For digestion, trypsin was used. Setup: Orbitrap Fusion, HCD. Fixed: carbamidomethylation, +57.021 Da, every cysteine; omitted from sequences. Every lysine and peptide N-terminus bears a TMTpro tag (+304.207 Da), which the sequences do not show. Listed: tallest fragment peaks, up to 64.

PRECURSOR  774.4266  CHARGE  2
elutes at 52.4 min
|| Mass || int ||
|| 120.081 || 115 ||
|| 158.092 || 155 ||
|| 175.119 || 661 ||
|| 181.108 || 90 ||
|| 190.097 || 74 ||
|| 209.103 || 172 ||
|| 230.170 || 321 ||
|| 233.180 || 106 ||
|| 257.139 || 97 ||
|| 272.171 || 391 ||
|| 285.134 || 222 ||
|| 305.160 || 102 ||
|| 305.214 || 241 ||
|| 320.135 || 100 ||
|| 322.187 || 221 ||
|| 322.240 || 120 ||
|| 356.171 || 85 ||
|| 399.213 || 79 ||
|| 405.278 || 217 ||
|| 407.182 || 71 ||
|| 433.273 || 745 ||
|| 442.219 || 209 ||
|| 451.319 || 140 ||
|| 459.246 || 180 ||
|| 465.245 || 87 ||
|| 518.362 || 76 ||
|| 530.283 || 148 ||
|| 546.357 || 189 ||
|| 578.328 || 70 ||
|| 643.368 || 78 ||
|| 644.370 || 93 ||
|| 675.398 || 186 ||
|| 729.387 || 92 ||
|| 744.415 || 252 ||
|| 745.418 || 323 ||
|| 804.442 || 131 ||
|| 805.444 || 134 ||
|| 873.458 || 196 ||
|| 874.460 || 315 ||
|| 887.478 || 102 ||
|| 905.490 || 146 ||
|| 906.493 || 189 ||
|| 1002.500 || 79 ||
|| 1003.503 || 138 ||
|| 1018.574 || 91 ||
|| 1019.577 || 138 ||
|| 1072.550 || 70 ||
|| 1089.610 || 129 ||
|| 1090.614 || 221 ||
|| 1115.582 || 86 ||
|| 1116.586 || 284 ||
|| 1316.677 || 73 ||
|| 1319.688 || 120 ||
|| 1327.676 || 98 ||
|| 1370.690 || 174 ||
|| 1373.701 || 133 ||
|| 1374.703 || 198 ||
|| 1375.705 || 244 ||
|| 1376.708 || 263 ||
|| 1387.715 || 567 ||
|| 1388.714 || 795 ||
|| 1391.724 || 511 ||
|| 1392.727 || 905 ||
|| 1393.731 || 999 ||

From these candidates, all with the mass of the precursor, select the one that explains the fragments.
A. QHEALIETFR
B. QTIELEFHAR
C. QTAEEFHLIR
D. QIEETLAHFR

D
Tally of matched b and y ions: 4 for A, 5 for B, 3 for C and 16 for D.

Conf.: high
Labelled peaks:
120.081: imm. F
158.092: y1-NH3
175.119: y1
305.160: y2-NH3
305.214: whole tag
322.187: y2
356.171: internal-AHF
405.278: a1
433.273: b1
442.219: y3-NH3
459.246: y3
518.362: a2
530.283: y4
546.357: b2
643.368: y5
675.398: b3
744.415: y6
804.442: b4
805.444: b4 M+1
873.458: y7
887.478: b5-H2O
905.490: b5
1002.500: y8
1018.574: b6
1089.610: b7
1115.582: y9